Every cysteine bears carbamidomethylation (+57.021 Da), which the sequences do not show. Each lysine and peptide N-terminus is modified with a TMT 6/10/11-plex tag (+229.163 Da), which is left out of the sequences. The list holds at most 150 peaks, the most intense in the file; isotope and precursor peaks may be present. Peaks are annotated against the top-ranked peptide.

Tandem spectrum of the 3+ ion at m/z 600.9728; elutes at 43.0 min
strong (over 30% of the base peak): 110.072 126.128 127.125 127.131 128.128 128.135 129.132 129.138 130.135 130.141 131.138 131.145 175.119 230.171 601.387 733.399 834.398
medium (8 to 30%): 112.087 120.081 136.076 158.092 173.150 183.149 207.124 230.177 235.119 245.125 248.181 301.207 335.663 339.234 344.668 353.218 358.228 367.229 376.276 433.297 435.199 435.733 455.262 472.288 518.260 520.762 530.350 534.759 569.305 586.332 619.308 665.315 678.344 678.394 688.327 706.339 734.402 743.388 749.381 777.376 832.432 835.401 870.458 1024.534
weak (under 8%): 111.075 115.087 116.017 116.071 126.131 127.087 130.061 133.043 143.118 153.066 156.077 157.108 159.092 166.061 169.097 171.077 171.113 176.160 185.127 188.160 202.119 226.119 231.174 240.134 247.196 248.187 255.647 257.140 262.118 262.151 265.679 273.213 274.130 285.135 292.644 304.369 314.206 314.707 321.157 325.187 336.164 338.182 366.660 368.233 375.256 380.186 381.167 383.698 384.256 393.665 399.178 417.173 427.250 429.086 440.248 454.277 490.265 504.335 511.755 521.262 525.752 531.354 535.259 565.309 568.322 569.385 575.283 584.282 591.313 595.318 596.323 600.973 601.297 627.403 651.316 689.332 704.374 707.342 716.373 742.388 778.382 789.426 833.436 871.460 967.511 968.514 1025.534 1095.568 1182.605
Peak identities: 175.119 = y1; 262.151 = y2; 472.288 = y4; 586.332 = y5; 733.399 = y6; 870.458 = y7; 435.733 = y7^2+; 967.511 = y8; 1024.534 = y9; 1095.568 = y10; 1182.605 = y11; 301.207 = b1; 358.228 = b2; 518.260 = b3; 619.308 = b4; 706.339 = b5; 777.376 = b6; 834.398 = b7; 534.759 = b9^2+; 665.315 = b11^2+; 157.108 = y1-H2O; 158.092 = y1-NH3; 245.125 = y2-NH3; 454.277 = y4-H2O; 455.262 = y4-NH3; 568.322 = y5-H2O; 569.305 = y5-NH3; 716.373 = y6-NH3; 688.327 = b5-H2O; 525.752 = b9-H2O^2+; 273.213 = a1; 490.265 = a3; 591.313 = a4; 678.344 = a5; 749.381 = a6; 600.973 = prec^3+; 207.124 = PH-CO internal; 226.119 = AGP internal; 235.119 = PH internal; 257.140 = HF-CO internal; 262.118 = FN internal; 285.135 = HF internal; 325.187 = NPL internal; 399.178 = HFN internal; 110.072 = H immonium; 112.087 = R-NH3 immonium; 120.081 = F immonium; 133.043 = C(cam) immonium; 230.171 = cleaved tag; 126.128 = reporter ion; 126.131 = reporter ion; 127.125 = reporter ion; 127.131 = reporter ion; 128.128 = reporter ion; 128.135 = reporter ion; 129.132 = reporter ion; 129.138 = reporter ion; 130.135 = reporter ion; 130.141 = reporter ion; 131.138 = reporter ion; 131.145 = reporter ion; 111.075 = H immonium 13C; 231.174 = cleaved tag 13C; 535.259 = b9^2+ 13C; 689.332 = b5-H2O 13C; 707.342 = b5 13C; 734.402 = y6 13C; 778.382 = b6 13C; 835.401 = b7 13C; 871.460 = y7 13C; 968.514 = y8 13C; 1025.534 = y9 13C
Call: AGCTSAGPHFNPLSR
How sure: 0.99
Modified residues: only the fixed ones | Molecular formula: C74[13C]4H122N23[15N]O23S | Calculated mass: 1799.8940 Da | Error: +1.4 ppm | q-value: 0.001 | Protein match: Superoxide dismutase [Cu-Zn] (SOD1, P00441) | Residues: 56-70 | Order not shown by the fragments: P12-L13

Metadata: Species of origin: Homo sapiens. Conditions of this sample: run type: fraction series; material: cells; fraction: 8. Enzymatic digestion was performed using trypsin. Fragmentation: HCD; instrument: Q Exactive HF.